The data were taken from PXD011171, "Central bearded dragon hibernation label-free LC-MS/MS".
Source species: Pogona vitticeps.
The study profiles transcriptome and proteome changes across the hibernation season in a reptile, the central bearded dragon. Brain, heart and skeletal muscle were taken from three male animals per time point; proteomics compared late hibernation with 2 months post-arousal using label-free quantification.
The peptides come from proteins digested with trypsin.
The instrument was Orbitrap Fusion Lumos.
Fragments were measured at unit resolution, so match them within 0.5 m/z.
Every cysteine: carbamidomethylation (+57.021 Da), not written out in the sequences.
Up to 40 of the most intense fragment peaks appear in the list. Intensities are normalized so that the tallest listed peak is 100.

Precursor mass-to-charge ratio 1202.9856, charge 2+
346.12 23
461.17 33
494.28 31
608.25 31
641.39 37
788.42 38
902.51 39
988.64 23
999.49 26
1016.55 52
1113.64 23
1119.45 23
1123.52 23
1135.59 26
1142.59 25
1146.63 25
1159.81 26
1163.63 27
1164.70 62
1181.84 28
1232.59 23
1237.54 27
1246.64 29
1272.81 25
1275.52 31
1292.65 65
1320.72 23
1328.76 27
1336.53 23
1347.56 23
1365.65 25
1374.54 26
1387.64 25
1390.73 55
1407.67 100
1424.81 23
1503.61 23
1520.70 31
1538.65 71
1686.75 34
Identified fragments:
1113.64 y9
1503.61 y12
494.28 b5
641.39 b6
788.42 b7
902.51 b8
1016.55 b9
1163.63 b10
1292.65 b11
1407.67 b12
1538.65 b13
999.49 b9-NH3
1146.63 b10-NH3
1520.70 b13-H2O
988.64 a9
1135.59 a10
Candidate: AVHADFFNNFEDMFDDDDIQ, high, 90%
Monoisotopic mass: 2403.9590 Da
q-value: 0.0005
From protein: COP9 signalosome complex subunit 9 (COPS9, A0A6J0V2T6)
Species: Pogona vitticeps
Observed mass: 2403.957 Da